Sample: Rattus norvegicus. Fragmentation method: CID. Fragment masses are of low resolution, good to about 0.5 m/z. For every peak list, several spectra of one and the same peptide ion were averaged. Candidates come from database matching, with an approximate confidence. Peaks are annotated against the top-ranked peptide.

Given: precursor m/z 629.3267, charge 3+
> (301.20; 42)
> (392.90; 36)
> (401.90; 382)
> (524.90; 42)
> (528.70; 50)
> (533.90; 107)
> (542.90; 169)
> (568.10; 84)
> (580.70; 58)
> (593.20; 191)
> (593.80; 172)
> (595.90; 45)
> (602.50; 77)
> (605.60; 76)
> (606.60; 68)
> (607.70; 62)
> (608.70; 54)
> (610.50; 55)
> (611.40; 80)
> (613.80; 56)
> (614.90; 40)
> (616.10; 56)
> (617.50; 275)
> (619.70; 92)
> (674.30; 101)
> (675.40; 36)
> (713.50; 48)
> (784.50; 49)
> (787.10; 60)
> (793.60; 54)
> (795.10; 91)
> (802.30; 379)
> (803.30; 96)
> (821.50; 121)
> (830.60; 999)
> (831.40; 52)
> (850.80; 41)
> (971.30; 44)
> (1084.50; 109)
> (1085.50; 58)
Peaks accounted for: 301.20 y3 | 401.90 y8++ or y4 | 533.90 b11-H2O++ | 542.90 b11++ | 616.10 y13++ | 713.50 y15++ | 793.60 b16++ | 795.10 y16++ | 802.30 y8 | 803.30 y8 isotope | 821.50 y17-H2O++ | 830.60 y17++ | 1084.50 b11 | 1085.50 b11 isotope
Possible identities:
1) LIAYGHLTGSAPDSTTPGK, probable
Modifications: none
Bond coverage: 6 of 18
Protein: Brefeldin A-inhibited guanine nucleotide-exchange protein 1 (Arfgef1, D4A631)
Taxon: Rattus norvegicus